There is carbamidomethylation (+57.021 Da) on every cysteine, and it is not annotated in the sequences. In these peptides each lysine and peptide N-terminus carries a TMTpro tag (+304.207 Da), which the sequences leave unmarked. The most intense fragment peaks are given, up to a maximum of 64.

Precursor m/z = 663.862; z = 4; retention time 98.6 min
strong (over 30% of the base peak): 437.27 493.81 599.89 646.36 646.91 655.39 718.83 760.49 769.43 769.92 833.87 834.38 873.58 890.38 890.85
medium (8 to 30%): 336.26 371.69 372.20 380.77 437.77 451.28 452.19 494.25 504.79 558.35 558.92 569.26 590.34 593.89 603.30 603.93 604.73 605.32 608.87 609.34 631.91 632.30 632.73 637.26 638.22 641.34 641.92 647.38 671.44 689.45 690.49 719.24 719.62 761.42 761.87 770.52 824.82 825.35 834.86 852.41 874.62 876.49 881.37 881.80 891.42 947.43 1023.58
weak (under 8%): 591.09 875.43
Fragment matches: y_8 = 852.41 | y_11^2 = 604.73 | y_13^2 = 718.83 | y_14^2 = 769.43 | y_15^2 = 833.87 | y_16^2 = 890.85 | y_18^3 = 655.39 | b_4 = 689.45 | b_5 = 760.49 | b_6 = 873.58 | b_4-H2O = 671.44 | b_5+i = 761.42 | b_6+i = 874.62
Match: LALSALLETIDAERPDEGAHAR
Confidence in the match: 90%
Runners-up: none found
PTMs: only the fixed ones
Formula: C108[13C]7H191N31[15N]2O38
Intensity explained: 33%
Cleavages seen: 8 of 21

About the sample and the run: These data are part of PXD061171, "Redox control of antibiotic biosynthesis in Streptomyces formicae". The analysed material came from Streptomyces formicae. The study examines how the formicamycin biosynthetic gene cluster in Streptomyces formicae is regulated by its pathway-specific regulators, including the redox-sensitive MarR-family repressor ForJ. Whole-cell proteomics compared wild type with a forJ deletion mutant grown on solid medium, using TMT16plex multiplexing with high-pH reversed-phase fractionation. Sample details: material: whole-cell biomass; medium: SFM agar; time: 5 days growth. Peptides were generated by digestion with trypsin. Spectra were recorded on Orbitrap Eclipse using CID fragmentation. Fragment m/z values are accurate only to about 0.5.